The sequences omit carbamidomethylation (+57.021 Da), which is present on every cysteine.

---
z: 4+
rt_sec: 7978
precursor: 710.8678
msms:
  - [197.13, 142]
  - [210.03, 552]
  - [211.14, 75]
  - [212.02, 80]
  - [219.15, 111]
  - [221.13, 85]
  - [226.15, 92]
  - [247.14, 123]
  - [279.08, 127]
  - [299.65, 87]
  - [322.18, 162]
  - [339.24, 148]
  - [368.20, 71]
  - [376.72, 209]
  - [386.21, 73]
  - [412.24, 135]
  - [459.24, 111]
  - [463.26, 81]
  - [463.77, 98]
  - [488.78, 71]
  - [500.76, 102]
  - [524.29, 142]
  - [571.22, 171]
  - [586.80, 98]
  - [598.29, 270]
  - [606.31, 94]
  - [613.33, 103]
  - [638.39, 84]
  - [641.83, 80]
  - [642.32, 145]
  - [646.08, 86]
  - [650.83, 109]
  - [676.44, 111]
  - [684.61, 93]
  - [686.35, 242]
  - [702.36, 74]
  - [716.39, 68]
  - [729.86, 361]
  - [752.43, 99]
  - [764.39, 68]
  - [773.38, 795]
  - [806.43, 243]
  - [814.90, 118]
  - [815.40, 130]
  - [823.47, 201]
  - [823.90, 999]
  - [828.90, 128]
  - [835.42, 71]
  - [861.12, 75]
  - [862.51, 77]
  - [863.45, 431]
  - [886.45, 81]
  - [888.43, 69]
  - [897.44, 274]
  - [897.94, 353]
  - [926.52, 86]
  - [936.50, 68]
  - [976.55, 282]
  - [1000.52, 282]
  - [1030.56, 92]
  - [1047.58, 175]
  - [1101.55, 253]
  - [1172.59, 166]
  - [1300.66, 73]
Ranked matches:
1) (pyro)-QLPLKLGENAFTSSAQATHGSLFHFR (near certain)
Modified residues: cyclisation to pyroglutamate on the N-terminus | Formula: C129H194N36O37 | Precursor error: +0.5 ppm | Share of listed intensity explained: 66% | Neutral mass: 2839.442 Da | Order not shown by the fragments: Q1-P3, L4-L6, G7-E8, S21-L22, H24-R26
Assigned peaks: 197.13 = a2+, 211.14 = internal LP, 322.18 = b3+, 339.24 = internal PLK, 459.24 = y3+, 488.78 = b9++, 500.76 = y8++, 524.29 = b10++, 586.80 = y10++, 606.31 = y4+, 638.39 = internal PLKLGE, 641.83 = y11-H2O++, 642.32 = y11-NH3++, 650.83 = y11++, 676.44 = b6+, 686.35 = y12++, 729.86 = y13++, 773.38 = y14++, 806.43 = y6+, 814.90 = y15-H2O++, 815.40 = y15-NH3++, 823.90 = y15++, 862.51 = b8+, 863.45 = y7+, 888.43 = y16-H2O++, 897.44 = y16++, 897.94 = y16++ M+1, 976.55 = b9+, 1000.52 = y8+, 1030.56 = b10-NH3+, 1047.58 = b10+, 1101.55 = y9+, 1172.59 = y10+, 1300.66 = y11+

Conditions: Species listed for the study: Leishmania tarentolae and Trypanosoma cruzi cruzi. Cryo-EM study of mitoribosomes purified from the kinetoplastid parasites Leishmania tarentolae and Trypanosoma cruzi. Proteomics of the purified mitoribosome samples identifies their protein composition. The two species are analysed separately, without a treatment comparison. Proteolytic enzyme: trypsin. The instrument was Q Exactive.